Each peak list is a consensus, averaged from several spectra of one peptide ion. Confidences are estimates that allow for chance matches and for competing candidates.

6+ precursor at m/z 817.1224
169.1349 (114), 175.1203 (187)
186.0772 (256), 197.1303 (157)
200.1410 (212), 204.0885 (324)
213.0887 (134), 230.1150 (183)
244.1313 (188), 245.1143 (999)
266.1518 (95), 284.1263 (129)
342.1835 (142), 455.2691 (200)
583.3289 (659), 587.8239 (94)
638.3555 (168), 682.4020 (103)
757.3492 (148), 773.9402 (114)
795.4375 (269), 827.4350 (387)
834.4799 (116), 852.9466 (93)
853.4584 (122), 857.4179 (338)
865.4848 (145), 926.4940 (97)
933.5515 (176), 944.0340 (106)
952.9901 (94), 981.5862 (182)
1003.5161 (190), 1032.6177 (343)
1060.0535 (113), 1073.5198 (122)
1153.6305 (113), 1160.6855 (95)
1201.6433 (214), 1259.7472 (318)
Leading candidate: AGLVPFTLHKPLLEELQVLAGVAVPSVITAEN[+0.9840]GTVFRENLLFTHR [toss-up, 60%]
Fragment ions:
169.1349 (114) [unknown], 175.1203 (187) [y1]
186.0772 (256) [unknown], 197.1303 (157) [unknown]
200.1410 (212) [unknown], 204.0885 (324) [unknown]
213.0887 (134) [unknown], 230.1150 (183) [unknown]
244.1313 (188) [unknown], 245.1143 (999) [unknown]
266.1518 (95) [unknown], 284.1263 (129) [unknown]
342.1835 (142) [unknown], 455.2691 (200) [unknown]
583.3289 (659) [unknown], 587.8239 (94) [unknown]
638.3555 (168) [unknown], 682.4020 (103) [unknown]
757.3492 (148) [unknown], 773.9402 (114) [unknown]
795.4375 (269) [y13²⁺], 827.4350 (387) [unknown]
834.4799 (116) [unknown], 852.9466 (93) [y14²⁺]
853.4584 (122) [y14²⁺ M+1], 857.4179 (338) [unknown]
865.4848 (145) [unknown], 926.4940 (97) [unknown]
933.5515 (176) [unknown], 944.0340 (106) [b17²⁺]
952.9901 (94) [y16²⁺], 981.5862 (182) [unknown]
1003.5161 (190) [y17²⁺], 1032.6177 (343) [unknown]
1060.0535 (113) [y18²⁺], 1073.5198 (122) [unknown]
1153.6305 (113) [unknown], 1160.6855 (95) [unknown]
1201.6433 (214) [y21²⁺], 1259.7472 (318) [unknown]

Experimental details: Source species: Escherichia coli. Fragmented by HCD.